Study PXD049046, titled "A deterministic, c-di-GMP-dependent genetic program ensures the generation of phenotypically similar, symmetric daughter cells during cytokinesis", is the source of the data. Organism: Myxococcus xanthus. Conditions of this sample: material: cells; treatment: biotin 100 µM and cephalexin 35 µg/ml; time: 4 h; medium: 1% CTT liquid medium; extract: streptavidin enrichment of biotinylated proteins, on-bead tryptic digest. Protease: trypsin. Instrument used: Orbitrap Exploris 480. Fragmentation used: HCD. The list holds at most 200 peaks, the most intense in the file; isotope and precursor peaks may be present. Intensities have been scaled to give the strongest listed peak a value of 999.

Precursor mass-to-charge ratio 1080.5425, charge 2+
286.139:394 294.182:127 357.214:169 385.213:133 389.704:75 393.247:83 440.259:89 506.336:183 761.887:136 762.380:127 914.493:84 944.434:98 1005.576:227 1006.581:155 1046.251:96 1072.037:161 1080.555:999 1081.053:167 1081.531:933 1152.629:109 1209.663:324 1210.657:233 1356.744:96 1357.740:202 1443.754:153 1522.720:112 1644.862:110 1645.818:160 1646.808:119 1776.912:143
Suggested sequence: VDAVMSNSFGFGGTNAVLVFK
Assignment confidence: 99%
Alternatives: nothing close
PTMs: none
Molecular formula: C98H150N24O29S
Calculated monoisotopic mass: 2159.0721 Da
Explained intensity: 43%
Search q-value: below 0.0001
Observed mass: 2159.070 Da
Order taken from the database: V1-A3, S6-N7, G12-V17, F20-K21
Annotation:
mz,ion
286.139,b(3)
294.182,y(2)
357.214,a(4)
385.213,b(4)
393.247,y(3)
506.336,y(4)
1005.576,y(10)
1006.581,y(10) iso1
1072.037,precursor-NH3++
1152.629,y(11)
1209.663,y(12)
1210.657,y(12) iso1
1356.744,y(13)
1443.754,y(14)
1644.862,y(16)